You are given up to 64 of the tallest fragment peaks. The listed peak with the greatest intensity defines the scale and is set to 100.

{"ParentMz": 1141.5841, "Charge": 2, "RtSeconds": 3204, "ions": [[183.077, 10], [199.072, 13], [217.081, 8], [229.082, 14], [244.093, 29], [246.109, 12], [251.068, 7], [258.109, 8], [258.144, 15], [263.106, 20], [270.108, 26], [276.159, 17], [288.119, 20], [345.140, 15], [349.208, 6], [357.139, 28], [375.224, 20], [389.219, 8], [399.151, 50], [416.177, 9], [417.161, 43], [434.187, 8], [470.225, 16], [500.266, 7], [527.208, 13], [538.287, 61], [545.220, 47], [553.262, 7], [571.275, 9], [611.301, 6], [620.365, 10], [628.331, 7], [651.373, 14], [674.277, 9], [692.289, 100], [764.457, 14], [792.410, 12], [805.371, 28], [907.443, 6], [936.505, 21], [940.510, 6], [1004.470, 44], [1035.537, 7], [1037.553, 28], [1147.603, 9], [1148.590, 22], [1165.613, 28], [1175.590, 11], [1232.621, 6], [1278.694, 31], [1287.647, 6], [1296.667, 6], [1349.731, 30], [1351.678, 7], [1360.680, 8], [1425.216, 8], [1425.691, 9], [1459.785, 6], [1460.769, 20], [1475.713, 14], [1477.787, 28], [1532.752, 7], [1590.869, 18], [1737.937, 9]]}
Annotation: y2 276.16 | y3 375.22 | y4 538.29 | y5 651.37 | y6 764.46 | y8 936.51 | y9 1037.55 | y10 1165.61 | y11 1278.69 | y12 1349.73 | y13 1477.79 | y14 1590.87 | y15 1737.94 | b3 288.12 | b4 417.16 | b5 545.22 | b6 692.29 | b7 805.37 | b9 1004.47 | y2-H2O 258.14 | y10-H2O 1147.60 | y10-NH3 1148.59 | y13-H2O 1459.79 | y13-NH3 1460.77 | b2-H2O 183.08 | b3-H2O 270.11 | b4-H2O 399.15 | b5-H2O 527.21 | b6-H2O 674.28 | int(SE-H2O) 199.07 | int(SE) 217.08 | int(EQ) 258.11 | int(SEQ) 345.14 | int(QFI) 389.22 | int(ASEQ) 416.18
Proposed peptide: [Acetyl]-SASEQFIQAIQTGDLIYVEK (confident)
Theoretical neutral mass: 2281.1478 Da
Bonds covered: 15 of 19
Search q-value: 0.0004
Source protein: Uncharacterized protein (pdam_00013787, A0A3M6UFL9)
Position in protein: 2-21
Order taken from the database: S1-S3, G13-D14, E19-K20

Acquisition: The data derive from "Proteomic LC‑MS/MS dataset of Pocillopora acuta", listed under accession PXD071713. Source organism: Pocillopora acuta. The sample: material: whole larvae (pool of 10); time: planula larva. The peptides come from proteins digested with trypsin. Setup: Q Exactive HF, HCD.